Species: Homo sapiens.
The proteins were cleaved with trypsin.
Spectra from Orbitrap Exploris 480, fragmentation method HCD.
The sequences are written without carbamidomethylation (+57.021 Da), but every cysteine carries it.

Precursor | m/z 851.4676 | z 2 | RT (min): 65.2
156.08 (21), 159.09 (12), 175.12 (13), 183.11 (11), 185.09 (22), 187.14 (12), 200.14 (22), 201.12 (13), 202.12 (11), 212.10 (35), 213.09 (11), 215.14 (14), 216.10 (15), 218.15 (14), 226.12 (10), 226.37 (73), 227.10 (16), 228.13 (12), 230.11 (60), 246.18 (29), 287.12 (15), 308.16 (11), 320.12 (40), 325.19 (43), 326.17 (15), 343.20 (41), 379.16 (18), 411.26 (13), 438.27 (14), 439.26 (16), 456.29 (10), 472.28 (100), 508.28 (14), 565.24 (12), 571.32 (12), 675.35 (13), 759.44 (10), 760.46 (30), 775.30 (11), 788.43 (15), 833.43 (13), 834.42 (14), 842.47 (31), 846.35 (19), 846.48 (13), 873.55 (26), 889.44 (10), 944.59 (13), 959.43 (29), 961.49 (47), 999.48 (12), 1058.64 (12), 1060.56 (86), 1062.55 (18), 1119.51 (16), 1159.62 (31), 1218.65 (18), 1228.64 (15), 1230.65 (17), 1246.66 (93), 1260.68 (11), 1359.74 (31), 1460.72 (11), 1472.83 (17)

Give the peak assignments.
246.18: y2; 472.28: y4; 961.49: y9; 1060.56: y10; 1159.62: y11; 1246.66: y12; 1359.74: y13; 1472.83: y14; 230.11: b2; 343.20: b3; 456.29: b4; 1230.65: b12; 1228.64: y12-H2O; 212.10: b2-H2O; 213.09: b2-NH3; 325.19: b3-H2O; 326.17: b3-NH3; 438.27: b4-H2O; 439.26: b4-NH3; 202.12: a2; 842.47: precursor-H2O++; 183.11: internal IS-H2O; 187.14: internal TL-CO; 201.12: internal IS; 215.14: internal TL; 227.10: internal PE

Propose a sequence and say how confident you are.
QTLISVVDSSSLPEVK, probability 0.99
Probable second peptide in the scan: KTDDDAEAICSMCNALTTAQIVK, 3+, precursor 852.40. Ions: 760.46: y7; 846.35: b8; 873.55: y8; 959.43: b9; 1218.65: y11